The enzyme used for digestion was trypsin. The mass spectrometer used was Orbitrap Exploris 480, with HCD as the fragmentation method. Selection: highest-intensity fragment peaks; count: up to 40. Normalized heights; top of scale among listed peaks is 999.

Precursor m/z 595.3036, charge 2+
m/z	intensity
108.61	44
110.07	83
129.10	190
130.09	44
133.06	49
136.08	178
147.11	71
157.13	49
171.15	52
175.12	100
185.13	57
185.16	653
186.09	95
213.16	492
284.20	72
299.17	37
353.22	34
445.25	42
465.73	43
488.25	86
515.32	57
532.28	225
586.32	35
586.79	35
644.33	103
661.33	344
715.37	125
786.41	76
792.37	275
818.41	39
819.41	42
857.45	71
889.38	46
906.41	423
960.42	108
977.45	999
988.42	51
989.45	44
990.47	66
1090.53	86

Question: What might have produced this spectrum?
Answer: VLANMESNGVR
Estimated confidence: firm

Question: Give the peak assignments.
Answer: 157.13 -> int LA-CO, 175.12 -> y1, 185.13 -> int LA, 185.16 -> a2, 186.09 -> int AN, 213.16 -> b2, 284.20 -> b3, 299.17 -> int LAN, 445.25 -> y4, 532.28 -> y5, 586.79 -> parent-NH3^2, 661.33 -> y6, 792.37 -> y7, 889.38 -> y8-NH3, 906.41 -> y8, 960.42 -> y9-NH3, 977.45 -> y9, 1090.53 -> y10